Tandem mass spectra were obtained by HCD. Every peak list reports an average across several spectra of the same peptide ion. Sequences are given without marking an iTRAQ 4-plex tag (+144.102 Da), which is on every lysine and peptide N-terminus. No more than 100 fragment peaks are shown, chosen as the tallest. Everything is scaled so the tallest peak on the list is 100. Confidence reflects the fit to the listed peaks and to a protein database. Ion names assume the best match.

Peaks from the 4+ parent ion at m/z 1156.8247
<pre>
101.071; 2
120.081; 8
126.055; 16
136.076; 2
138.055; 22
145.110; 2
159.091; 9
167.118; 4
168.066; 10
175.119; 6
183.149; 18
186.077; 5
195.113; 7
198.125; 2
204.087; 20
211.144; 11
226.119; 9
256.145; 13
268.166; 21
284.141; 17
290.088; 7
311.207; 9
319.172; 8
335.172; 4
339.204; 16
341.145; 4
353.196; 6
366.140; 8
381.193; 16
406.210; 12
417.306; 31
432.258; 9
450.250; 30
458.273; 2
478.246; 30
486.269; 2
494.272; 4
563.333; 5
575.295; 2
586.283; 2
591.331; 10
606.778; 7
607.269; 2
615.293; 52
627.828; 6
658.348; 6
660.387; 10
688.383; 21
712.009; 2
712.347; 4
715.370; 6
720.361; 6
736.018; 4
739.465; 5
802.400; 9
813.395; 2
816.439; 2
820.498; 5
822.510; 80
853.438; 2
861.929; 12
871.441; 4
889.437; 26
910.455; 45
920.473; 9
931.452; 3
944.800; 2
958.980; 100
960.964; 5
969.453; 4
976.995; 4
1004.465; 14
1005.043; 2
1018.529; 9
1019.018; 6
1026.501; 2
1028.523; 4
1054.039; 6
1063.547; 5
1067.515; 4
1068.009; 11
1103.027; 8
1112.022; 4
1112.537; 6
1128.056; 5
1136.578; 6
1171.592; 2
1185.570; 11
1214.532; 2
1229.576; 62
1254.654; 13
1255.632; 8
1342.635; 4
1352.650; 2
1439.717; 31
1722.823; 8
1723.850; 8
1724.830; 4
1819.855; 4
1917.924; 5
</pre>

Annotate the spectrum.
immonium Q = 101.071, immonium F = 120.081, whole tag = 145.110, immonium W = 159.091, internal PP-CO = 167.118, y1 = 175.119, internal PL-CO = 183.149, internal PP = 195.113, internal PQ-CO = 198.125, internal PL = 211.144, internal PQ = 226.119, internal PW-CO = 256.145, internal PLG = 268.166, internal PW = 284.141, y3 = 319.172, internal IPQ = 339.204, internal PQD = 341.145, internal PPW = 381.193, b1 = 417.306, y4 = 432.258, internal PPPW = 478.246, internal PWPI = 494.272, internal PPPWP = 575.295, internal PATTSQ = 586.283, internal PPWPI = 591.331, y12-NH3++ = 606.778, y12++ = 615.293, b10-H3PO4++ = 627.828, y6 = 658.348, internal PPPWPI = 688.383, y7 = 715.370, y14++ = 720.361, b5 = 739.465, y8 = 802.400, y15++ = 813.395, b6-H3PO4 = 822.510, b14++ = 861.929, y9-H2O = 871.441, y9 = 889.437, y17++ = 910.455, b6 = 920.473, y18++ = 958.980, b16-NH3++ = 960.964, b16++ = 969.453, b17-H3PO4++ = 976.995, y10 = 1004.465, b18-H2O++ = 1067.515, b18-NH3++ = 1068.009, b19-H2O++ = 1103.027, b19++ = 1112.022, b19++ isotope = 1112.537, y22++ = 1128.056, b20-H3PO4++ = 1136.578, b9 = 1171.592, b20++ = 1185.570, y12 = 1229.576, b10-H3PO4 = 1254.654, y13 = 1342.635, b10 = 1352.650, y14 = 1439.717, b14 = 1722.823, b14 isotope = 1723.850, b14 2nd isotope = 1724.830, y17 = 1819.855

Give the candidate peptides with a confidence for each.
KPPGAT[+79.9663]PPGT[+79.9663]PATTSQLTAFPLGAPPPWPIPQDSSGPELGSR
Chance of being right: 0.95

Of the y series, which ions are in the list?
y1, y3, y4, y6, y7, y8, y9, y10, y12, y13, y14, y15, y17, y18 and y22.